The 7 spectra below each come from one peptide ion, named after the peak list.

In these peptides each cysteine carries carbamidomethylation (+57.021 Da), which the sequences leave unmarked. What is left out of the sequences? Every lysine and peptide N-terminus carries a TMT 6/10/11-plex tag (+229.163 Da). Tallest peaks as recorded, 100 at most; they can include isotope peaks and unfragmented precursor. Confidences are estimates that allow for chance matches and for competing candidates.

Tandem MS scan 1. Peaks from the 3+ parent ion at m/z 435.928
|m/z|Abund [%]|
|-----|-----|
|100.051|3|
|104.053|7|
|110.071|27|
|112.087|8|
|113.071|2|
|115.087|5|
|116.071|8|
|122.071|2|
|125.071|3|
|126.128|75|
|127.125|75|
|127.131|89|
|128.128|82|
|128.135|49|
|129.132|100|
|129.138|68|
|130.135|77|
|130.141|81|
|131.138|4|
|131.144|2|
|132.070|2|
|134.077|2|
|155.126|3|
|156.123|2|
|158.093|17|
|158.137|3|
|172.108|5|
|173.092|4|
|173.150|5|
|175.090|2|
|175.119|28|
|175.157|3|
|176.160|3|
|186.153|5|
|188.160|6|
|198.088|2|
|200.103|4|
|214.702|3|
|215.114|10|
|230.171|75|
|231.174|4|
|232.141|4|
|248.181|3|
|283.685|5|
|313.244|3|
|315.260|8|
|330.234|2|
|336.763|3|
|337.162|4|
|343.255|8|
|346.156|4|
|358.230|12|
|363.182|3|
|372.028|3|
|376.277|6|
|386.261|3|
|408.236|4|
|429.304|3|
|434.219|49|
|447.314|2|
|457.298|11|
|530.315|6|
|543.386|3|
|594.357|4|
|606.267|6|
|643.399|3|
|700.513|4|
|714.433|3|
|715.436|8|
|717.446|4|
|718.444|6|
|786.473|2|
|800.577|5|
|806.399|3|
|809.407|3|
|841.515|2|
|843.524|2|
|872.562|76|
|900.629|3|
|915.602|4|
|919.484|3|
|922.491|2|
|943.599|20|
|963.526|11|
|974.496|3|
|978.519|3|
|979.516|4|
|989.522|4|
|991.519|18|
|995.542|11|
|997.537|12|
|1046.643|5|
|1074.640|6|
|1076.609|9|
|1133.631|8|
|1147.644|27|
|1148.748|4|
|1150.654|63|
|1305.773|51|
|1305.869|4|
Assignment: IKGDAMGR
ID confidence: 99%
Other candidates: none in contention
Fragment annotation:
immonium M: 104.05
immonium R-NH3: 112.09
tag reporter: 126.13
tag reporter: 127.13
tag reporter: 127.13
tag reporter: 128.13
tag reporter: 128.14
tag reporter: 129.13
tag reporter: 129.14
tag reporter: 130.14
tag reporter: 130.14
tag reporter: 131.14
tag reporter: 131.14
y1-NH3: 158.09
y1: 175.12
y2-NH3: 215.11
intact tag: 230.17
intact tag M+1: 231.17
y2: 232.14
a1: 315.26
b1: 343.26
y3-NH3: 346.16
y3: 363.18
y4: 434.22
internal KGD: 530.32
y6: 606.27
b2: 700.51
b4: 872.56
a5: 915.60
b5: 943.60
y7: 963.53
a6: 1046.64
b6: 1074.64
parent: 1305.77

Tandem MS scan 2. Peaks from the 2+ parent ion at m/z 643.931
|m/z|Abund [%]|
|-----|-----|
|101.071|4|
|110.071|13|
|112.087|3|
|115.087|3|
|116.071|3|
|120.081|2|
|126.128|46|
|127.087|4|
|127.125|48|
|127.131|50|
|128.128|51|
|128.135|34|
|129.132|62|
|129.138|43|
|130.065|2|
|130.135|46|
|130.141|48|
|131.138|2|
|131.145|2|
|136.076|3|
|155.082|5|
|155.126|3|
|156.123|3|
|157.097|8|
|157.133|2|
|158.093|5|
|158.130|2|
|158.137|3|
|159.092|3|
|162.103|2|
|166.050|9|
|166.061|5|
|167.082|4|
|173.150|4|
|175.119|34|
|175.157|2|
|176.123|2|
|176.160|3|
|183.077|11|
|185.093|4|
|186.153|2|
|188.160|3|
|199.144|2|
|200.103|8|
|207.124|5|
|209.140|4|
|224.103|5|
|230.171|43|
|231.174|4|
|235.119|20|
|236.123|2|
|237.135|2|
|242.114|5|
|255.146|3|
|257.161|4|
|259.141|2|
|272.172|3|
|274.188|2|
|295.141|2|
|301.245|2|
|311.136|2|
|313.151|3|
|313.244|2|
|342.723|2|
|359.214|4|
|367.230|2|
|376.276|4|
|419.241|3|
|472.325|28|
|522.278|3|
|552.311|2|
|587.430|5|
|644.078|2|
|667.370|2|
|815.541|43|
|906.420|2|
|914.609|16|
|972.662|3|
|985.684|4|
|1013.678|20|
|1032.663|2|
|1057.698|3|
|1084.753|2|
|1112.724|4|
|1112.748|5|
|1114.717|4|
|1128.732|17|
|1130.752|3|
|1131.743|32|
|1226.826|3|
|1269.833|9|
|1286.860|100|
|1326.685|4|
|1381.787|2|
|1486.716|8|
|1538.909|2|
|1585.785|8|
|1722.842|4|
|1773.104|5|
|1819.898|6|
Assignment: KLDVVVR
ID confidence: 99%
Other candidates: none in contention
Fragment annotation:
immonium R-NH3: 112.09
tag reporter: 126.13
tag reporter: 127.13
tag reporter: 127.13
tag reporter: 128.13
tag reporter: 128.14
tag reporter: 129.13
tag reporter: 129.14
tag reporter: 130.14
tag reporter: 130.14
tag reporter: 131.14
tag reporter: 131.15
y1-NH3: 158.09
y1: 175.12
y1 M+1: 176.12
intact tag: 230.17
intact tag M+1: 231.17
y2-NH3: 257.16
y2: 274.19
y4: 472.33
b1: 587.43
b3: 815.54
b4: 914.61
a5: 985.68
b5: 1013.68
a6: 1084.75
b6: 1112.75
parent: 1286.86

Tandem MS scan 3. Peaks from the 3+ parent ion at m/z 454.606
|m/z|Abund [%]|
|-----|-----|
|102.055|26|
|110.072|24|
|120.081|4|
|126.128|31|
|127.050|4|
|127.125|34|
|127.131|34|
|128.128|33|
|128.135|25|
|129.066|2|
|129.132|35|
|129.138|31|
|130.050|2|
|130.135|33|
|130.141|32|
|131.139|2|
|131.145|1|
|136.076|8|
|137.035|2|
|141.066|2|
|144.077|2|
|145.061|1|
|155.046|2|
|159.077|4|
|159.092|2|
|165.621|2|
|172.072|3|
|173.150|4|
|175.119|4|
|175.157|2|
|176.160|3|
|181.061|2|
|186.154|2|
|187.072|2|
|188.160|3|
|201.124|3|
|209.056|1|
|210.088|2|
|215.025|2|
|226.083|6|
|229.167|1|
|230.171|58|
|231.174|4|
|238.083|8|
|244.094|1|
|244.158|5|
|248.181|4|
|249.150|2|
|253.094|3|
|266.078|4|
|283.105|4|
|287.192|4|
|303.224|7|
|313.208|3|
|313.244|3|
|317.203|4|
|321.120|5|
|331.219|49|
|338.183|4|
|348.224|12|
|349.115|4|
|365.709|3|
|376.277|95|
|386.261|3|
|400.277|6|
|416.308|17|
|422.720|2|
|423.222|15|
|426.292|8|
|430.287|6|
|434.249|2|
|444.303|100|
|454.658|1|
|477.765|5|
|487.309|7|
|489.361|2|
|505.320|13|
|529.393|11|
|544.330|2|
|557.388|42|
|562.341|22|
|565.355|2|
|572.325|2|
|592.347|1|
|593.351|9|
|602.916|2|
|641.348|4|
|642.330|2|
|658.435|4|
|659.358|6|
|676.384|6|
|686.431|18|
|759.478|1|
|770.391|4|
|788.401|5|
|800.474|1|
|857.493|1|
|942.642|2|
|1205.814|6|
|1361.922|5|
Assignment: TLIENGEK
ID confidence: 99%
Other candidates: none in contention
Fragment annotation:
immonium E: 102.06
tag reporter: 126.13
tag reporter: 127.13
tag reporter: 127.13
tag reporter: 128.13
tag reporter: 128.14
tag reporter: 129.13
tag reporter: 129.14
tag reporter: 130.14
tag reporter: 130.14
tag reporter: 131.14
tag reporter: 131.15
internal NG-CO: 144.08
internal GE-CO: 159.08
internal NG: 172.07
internal GE: 187.07
internal EN-H2O: 226.08
intact tag: 230.17
intact tag M+1: 231.17
internal EN: 244.09
y2-H2O^2: 244.16
a1: 303.22
b1: 331.22
y1: 376.28
a2: 416.31
b2-H2O: 426.29
b2: 444.30
y2-H2O: 487.31
y2: 505.32
a3: 529.39
y3-H2O: 544.33
b3: 557.39
y3: 562.34
a4: 658.44
y4-NH3: 659.36
y4: 676.38
b4: 686.43
y5-NH3: 788.40
b5: 800.47
b6: 857.49

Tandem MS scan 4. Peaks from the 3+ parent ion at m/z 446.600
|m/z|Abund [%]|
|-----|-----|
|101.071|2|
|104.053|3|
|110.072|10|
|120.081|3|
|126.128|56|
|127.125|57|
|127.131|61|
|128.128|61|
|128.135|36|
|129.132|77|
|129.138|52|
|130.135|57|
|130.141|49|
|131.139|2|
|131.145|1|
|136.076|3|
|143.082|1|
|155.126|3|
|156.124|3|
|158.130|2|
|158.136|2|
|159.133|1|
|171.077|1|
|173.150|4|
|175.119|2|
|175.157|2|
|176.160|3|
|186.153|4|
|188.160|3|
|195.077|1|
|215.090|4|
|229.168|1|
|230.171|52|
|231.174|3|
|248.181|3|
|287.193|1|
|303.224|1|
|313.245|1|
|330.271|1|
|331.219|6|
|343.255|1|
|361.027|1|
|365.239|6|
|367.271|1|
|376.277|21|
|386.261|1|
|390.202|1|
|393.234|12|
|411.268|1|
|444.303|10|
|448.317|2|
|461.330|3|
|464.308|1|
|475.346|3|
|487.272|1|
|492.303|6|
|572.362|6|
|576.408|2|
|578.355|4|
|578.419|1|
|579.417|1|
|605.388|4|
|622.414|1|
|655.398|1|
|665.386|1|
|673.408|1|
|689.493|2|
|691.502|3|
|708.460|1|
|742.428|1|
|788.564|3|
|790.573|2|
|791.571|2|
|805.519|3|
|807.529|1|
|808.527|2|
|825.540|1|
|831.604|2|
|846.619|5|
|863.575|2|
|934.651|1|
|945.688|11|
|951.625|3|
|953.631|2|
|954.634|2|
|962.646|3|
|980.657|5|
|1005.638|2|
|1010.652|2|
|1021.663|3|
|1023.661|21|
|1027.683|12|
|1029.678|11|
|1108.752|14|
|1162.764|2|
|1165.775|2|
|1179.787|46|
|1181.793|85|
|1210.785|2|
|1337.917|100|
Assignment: TLQTSMAK
ID confidence: 90%
Other candidates: none in contention
Fragment annotation:
immonium Q: 101.07
immonium M: 104.05
tag reporter: 126.13
tag reporter: 127.13
tag reporter: 127.13
tag reporter: 128.13
tag reporter: 128.14
tag reporter: 129.13
tag reporter: 129.14
tag reporter: 130.14
tag reporter: 130.14
tag reporter: 131.14
tag reporter: 131.15
intact tag: 230.17
intact tag M+1: 231.17
a1: 303.22
b1: 331.22
y1: 376.28
b2: 444.30
b3: 572.36
y3: 578.36
b4-H2O: 655.40
y4: 665.39
b4: 673.41
b5-H2O: 742.43

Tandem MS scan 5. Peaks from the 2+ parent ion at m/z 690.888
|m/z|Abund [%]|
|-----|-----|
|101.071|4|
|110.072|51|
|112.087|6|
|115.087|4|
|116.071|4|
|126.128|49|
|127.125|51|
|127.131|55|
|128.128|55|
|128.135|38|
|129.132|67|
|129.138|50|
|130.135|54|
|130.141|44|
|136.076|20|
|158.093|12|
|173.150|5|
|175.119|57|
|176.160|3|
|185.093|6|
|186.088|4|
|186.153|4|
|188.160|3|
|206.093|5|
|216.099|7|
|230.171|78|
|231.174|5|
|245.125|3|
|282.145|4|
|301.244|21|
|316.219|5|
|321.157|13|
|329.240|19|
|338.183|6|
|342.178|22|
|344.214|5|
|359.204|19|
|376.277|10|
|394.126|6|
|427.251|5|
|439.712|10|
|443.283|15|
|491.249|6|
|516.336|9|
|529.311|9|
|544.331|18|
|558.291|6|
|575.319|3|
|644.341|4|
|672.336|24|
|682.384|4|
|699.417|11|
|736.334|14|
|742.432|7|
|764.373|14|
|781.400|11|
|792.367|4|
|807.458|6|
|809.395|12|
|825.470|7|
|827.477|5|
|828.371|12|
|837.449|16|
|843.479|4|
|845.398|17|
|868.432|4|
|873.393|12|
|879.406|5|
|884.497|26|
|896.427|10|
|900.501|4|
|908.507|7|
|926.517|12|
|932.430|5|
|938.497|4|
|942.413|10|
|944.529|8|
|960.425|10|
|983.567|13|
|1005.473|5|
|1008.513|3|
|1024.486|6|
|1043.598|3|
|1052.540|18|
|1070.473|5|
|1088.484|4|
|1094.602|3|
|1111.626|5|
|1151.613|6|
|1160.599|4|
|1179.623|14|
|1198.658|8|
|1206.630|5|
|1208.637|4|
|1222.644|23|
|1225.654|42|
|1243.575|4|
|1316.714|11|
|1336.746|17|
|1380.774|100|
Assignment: VNTPTTTVYR
ID confidence: 99%
Other candidates: none in contention
Fragment annotation:
immonium R-NH3: 112.09
tag reporter: 126.13
tag reporter: 127.13
tag reporter: 127.13
tag reporter: 128.13
tag reporter: 128.14
tag reporter: 129.13
tag reporter: 129.14
tag reporter: 130.14
tag reporter: 130.14
immonium Y: 136.08
y1-NH3: 158.09
y1: 175.12
intact tag: 230.17
intact tag M+1: 231.17
a1: 301.24
y2-NH3: 321.16
b1: 329.24
y2: 338.18
b2: 443.28
a3: 516.34
b3: 544.33
b5: 742.43
b6-H2O: 825.47
y7: 837.45
b6: 843.48
b7-H2O: 926.52
y8: 938.50
b7: 944.53
b8: 1043.60
y9: 1052.54
parent: 1380.77

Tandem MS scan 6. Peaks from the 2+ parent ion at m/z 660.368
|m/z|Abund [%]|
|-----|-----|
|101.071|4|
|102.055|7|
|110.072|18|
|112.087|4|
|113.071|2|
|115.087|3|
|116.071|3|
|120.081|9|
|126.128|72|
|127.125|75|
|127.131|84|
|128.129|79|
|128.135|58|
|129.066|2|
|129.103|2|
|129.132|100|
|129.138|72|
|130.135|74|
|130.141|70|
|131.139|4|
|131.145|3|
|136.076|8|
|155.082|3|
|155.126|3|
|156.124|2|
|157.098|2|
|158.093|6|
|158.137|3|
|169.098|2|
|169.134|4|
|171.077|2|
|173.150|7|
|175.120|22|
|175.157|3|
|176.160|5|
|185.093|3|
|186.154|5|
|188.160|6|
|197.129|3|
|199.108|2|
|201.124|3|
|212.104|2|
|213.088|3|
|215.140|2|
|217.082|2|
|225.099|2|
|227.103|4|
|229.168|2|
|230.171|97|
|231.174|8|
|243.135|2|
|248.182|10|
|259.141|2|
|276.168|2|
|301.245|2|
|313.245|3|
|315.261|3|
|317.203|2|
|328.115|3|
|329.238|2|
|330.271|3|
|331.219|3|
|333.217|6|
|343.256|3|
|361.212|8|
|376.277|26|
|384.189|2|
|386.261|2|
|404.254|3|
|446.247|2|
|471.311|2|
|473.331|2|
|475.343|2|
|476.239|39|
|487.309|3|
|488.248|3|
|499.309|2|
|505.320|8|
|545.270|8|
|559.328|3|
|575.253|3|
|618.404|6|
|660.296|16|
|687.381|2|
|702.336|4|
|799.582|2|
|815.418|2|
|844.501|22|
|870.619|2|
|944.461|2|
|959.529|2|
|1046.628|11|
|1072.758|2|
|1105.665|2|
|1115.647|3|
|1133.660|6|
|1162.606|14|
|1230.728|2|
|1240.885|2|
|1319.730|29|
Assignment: MDPELEK
ID confidence: 95%
Other candidates: none in contention
Fragment annotation:
immonium E: 102.06
tag reporter: 126.13
tag reporter: 127.13
tag reporter: 127.13
tag reporter: 128.13
tag reporter: 128.14
tag reporter: 129.13
tag reporter: 129.14
tag reporter: 130.14
tag reporter: 130.14
tag reporter: 131.14
tag reporter: 131.15
intact tag: 230.17
intact tag M+1: 231.17
a1: 333.22
b1: 361.21
y1: 376.28
b2: 476.24
y2-H2O: 487.31
y2: 505.32
y3: 618.40
b4: 702.34
b5: 815.42
y5: 844.50
b6: 944.46
y6: 959.53
parent: 1319.73

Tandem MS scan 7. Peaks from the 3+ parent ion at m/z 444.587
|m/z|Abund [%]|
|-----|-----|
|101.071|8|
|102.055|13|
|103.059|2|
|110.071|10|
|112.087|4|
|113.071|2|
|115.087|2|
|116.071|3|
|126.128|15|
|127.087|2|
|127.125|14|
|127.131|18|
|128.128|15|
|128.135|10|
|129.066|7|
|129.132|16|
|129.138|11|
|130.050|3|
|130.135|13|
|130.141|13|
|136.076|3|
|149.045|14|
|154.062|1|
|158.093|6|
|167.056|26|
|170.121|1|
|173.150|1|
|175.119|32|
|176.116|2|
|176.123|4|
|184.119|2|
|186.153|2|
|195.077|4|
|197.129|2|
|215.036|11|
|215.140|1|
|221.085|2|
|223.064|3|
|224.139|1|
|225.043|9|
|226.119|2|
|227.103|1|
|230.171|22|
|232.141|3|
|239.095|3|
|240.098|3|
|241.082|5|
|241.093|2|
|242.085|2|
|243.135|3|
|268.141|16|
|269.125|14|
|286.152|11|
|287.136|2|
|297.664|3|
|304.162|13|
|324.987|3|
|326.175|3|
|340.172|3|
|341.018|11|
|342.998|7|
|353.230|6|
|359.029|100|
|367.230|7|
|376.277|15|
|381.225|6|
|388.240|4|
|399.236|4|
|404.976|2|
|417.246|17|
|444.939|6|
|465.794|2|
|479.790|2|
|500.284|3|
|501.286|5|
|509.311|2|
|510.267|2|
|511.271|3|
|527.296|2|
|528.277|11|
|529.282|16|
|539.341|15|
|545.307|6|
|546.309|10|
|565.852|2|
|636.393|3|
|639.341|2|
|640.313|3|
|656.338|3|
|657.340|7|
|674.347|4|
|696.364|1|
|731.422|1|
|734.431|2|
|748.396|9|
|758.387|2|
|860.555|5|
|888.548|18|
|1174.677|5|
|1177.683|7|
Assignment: HTGNGPYK
ID confidence: 90%
Other candidates: none in contention
Fragment annotation:
immonium H: 110.07
tag reporter: 126.13
tag reporter: 127.13
tag reporter: 127.13
tag reporter: 128.13
tag reporter: 128.14
tag reporter: 129.13
tag reporter: 129.14
tag reporter: 130.14
tag reporter: 130.14
immonium Y: 136.08
b1^2: 184.12
intact tag: 230.17
b5-NH3^2: 340.17
b1: 367.23
y1: 376.28
y2: 539.34
y3: 636.39
b4: 639.34
b5: 696.36

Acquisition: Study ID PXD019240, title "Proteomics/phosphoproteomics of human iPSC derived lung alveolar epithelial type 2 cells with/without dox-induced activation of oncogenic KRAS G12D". Taxonomy: Homo sapiens. enzyme=trypsin. Measurements were performed with Q Exactive HF-X as the instrument. Note that fragments of known charge are reported as if singly charged.